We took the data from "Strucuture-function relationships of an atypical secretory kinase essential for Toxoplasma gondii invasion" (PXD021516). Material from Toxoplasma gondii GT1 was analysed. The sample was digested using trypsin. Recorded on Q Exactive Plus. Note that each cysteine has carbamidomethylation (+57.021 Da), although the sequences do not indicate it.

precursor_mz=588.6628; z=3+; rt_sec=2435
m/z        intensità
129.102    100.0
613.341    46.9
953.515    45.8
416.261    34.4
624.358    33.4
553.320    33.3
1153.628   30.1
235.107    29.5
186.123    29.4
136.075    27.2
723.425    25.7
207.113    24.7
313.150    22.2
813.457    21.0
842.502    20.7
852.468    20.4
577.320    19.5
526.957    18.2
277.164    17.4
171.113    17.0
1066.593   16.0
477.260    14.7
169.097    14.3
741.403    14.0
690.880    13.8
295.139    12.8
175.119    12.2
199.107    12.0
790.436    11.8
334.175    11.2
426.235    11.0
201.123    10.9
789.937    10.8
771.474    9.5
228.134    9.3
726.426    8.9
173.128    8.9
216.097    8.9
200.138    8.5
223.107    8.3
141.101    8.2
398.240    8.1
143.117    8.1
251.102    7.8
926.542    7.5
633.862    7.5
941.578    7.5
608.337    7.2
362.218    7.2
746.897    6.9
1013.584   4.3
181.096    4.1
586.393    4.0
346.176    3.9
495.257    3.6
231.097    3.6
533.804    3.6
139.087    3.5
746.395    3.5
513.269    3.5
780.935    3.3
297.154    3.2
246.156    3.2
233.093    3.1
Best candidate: GKPTNLSITEVAHGLAR, 99%
Modifications: none; Formula: C76H130N24O24; Monoisotopic mass: 1762.9690 Da; Intensity explained: 60%; Bonds covered: 14 of 16; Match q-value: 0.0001; Precursor neutral mass: 1762.967 Da
Marked peaks: 143.117: internal-VA-CO, 169.097: b2-NH3, 171.113: internal-VA, 173.128: internal-LS-CO, 175.119: y1, 181.096: internal-PT-H2O, 186.123: b2, 199.107: internal-PT, 200.138: internal-NL-CO, 201.123: internal-LS, 216.097: internal-TN, 228.134: internal-NL, 231.097: internal-TE, 246.156: y2, 277.164: y5^2, 295.139: internal-PTN-H2O, 313.150: internal-PTN, 362.218: y7^2, 416.261: y4, 426.235: internal-PTNL, 477.260: y9^2, 513.269: internal-PTNLS, 526.957: y15^3, 533.804: y10^2, 553.320: y5, 577.320: y11^2, 624.358: y6, 633.862: y12^2, 690.880: y13^2, 723.425: y7, 741.403: y14^2, 780.935: y15-H2O^2, 789.937: y15^2, 790.436: y15^2 13C, 852.468: y8, 953.515: y9, 1066.593: y10, 1153.628: y11